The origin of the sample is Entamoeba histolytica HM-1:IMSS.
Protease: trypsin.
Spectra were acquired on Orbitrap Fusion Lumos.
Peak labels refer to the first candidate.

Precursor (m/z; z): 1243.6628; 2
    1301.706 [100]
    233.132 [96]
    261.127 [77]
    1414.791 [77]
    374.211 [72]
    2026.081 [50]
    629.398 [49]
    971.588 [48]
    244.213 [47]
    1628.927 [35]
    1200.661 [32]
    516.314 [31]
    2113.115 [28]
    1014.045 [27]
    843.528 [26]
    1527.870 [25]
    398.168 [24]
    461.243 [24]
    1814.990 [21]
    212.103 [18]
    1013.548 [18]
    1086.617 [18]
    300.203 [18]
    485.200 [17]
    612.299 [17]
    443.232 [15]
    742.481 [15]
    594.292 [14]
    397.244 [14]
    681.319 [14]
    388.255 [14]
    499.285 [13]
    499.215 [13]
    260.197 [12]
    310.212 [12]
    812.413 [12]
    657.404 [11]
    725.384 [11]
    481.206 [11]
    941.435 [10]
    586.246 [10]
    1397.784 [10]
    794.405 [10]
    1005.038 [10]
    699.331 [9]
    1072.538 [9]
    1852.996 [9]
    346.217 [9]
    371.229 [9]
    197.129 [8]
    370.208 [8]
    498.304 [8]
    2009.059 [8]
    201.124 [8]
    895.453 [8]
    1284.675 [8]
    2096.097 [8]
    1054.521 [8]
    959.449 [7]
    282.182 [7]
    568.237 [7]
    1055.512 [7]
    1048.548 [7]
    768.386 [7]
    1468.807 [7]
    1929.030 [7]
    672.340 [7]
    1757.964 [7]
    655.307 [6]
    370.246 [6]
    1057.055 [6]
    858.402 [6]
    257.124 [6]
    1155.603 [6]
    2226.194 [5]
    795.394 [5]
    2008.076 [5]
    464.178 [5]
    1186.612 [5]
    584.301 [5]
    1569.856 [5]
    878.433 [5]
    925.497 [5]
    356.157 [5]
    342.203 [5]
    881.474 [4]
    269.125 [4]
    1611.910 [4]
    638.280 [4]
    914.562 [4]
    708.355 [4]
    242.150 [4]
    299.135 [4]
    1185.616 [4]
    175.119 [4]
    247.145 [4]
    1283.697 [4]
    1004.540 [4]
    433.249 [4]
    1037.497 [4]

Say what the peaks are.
[(197.129, "b2-CH4SO"), (201.124, "int(IS)"), (212.103, "int(PN)"), (233.132, "a2"), (242.150, "int(IQ)"), (257.124, "int(QQ)"), (260.197, "y2"), (261.127, "b2"), (269.125, "int(PNG)"), (299.135, "int(SPN)"), (310.212, "b3-CH4SO"), (346.217, "a3"), (356.157, "int(SPNG)"), (370.208, "int(IQQ)"), (370.246, "y3-H2O"), (371.229, "y3-NH3"), (374.211, "b3"), (388.255, "y3"), (397.244, "b4-CH4SO"), (398.168, "int(PNGE)"), (433.249, "a4"), (443.232, "b4-H2O"), (461.243, "b4"), (498.304, "y4-H2O"), (499.215, "int(PNGET)"), (499.285, "y4-NH3"), (516.314, "y4"), (612.299, "int(PNGETI)"), (629.398, "y5"), (655.307, "b6-NH3"), (672.340, "b6"), (742.481, "y6"), (794.405, "b8-CH4SO"), (843.528, "y7"), (858.402, "b8"), (895.453, "b9-CH4SO"), (914.562, "y8"), (941.435, "b9-H2O"), (959.449, "b9"), (971.588, "y9"), (1004.540, "y19-H2O++"), (1005.038, "y19-NH3++"), (1013.548, "y19++"), (1014.045, "y19++ isotope"), (1048.548, "y20-NH3++"), (1054.521, "b10-H2O"), (1055.512, "b10-NH3"), (1057.055, "y20++"), (1072.538, "b10"), (1086.617, "y10"), (1185.616, "b11"), (1186.612, "b11 isotope"), (1200.661, "y11"), (1283.697, "y12-H2O"), (1284.675, "y12-NH3"), (1301.706, "y12"), (1414.791, "y13"), (1527.870, "y14"), (1628.927, "y15"), (1757.964, "y16"), (1814.990, "y17"), (1929.030, "y18"), (2008.076, "y19-H2O"), (2009.059, "y19-NH3"), (2026.081, "y19"), (2096.097, "y20-NH3"), (2113.115, "y20"), (2226.194, "y21")]

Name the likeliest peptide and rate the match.
* M[Oxidation]IISPNGETIITNDGATIIQQLK	0.99

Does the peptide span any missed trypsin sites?
No missed cleavages.

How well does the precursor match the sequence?
The m/z should be 1243.6622 in theory, so the error is +0.5 ppm.

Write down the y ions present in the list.
y2, y3, y4, y5, y6, y7, y8, y9, y10, y11, y12, y13, y14, y15, y16, y17, y18, y19, y20 and y21.